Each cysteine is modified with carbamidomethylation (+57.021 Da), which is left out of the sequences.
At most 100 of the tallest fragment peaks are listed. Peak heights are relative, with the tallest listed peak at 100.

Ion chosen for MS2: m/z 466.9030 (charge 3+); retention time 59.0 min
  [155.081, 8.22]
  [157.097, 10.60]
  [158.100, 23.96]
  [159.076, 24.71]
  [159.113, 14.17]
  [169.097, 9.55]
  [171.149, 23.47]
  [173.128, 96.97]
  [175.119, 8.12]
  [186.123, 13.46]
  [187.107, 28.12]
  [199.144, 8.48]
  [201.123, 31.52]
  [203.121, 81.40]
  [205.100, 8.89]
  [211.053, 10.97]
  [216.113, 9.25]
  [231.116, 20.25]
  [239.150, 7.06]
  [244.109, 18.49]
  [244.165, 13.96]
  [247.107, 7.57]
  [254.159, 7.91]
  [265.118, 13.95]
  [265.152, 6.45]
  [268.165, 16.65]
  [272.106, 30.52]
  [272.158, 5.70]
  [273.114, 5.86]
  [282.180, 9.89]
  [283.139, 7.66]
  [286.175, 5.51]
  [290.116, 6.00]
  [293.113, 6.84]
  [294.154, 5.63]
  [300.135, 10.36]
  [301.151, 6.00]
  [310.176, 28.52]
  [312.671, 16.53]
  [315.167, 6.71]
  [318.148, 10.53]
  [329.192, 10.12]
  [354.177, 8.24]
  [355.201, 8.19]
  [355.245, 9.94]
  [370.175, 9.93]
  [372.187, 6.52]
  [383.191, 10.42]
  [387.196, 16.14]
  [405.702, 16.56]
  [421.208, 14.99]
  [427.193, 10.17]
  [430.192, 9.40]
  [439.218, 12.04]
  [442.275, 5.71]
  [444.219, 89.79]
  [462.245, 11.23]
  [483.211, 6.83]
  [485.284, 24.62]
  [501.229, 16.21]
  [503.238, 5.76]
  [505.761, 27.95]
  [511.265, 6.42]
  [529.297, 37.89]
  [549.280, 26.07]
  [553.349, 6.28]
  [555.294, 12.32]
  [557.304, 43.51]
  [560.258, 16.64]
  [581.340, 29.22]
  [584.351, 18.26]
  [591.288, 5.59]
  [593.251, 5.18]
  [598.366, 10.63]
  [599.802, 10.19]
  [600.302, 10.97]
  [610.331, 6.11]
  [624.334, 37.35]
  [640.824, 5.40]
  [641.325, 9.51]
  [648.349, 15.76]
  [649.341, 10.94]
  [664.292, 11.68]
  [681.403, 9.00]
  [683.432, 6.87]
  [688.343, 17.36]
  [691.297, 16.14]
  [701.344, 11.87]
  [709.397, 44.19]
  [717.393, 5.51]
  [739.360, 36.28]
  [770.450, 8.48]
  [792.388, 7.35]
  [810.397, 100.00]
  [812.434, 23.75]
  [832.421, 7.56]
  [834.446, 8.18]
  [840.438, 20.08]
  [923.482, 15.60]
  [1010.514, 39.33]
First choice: GTMVSIADGKEYK
Confidence in the match: confident
Alternative assignments: none
Formula: C60H99N15O21S
Theoretical neutral mass: 1397.6861 Da
Matched intensity: 28%
Stretches of unproven order: G1-T2, G9-K10, Y12-K13
Assignments:
- y2, 310.176
- y3, 439.218
- y5, 624.334
- y5²⁺, 312.671
- y6, 739.360
- y7, 810.397
- y7²⁺, 405.702
- y8, 923.482
- y8²⁺, 462.245
- y9, 1010.514
- y9²⁺, 505.761
- y10²⁺, 555.294
- b2, 159.076
- b3, 290.116
- y3-H2O, 421.208
- y7-H2O, 792.388
- b3-H2O, 272.106
- int SIA, 272.158
- int MVS-H2O, 300.135
- int DGK, 301.151
- int GKE, 315.167
- int MVS, 318.148
- int ADGK, 372.187
- int DGKE, 430.192
Further peaks fit a co-eluting peptide: VVRPEQMIGPRD/3 at m/z 466.25, with b2 199.144, b3 355.245, y3 387.196, y4 444.219, y5 557.304, b5 581.340, y6 688.343, b6 709.397, b7 840.438

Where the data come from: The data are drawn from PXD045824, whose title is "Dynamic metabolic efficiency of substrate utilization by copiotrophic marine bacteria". The study covers Alteromonas macleodii and Ruegeria pomeroyi DSS-3. Sample details: strain: DSS-3; material: cells; medium: acetate. Protein digestion was performed with trypsin. MS instrument: Orbitrap Fusion.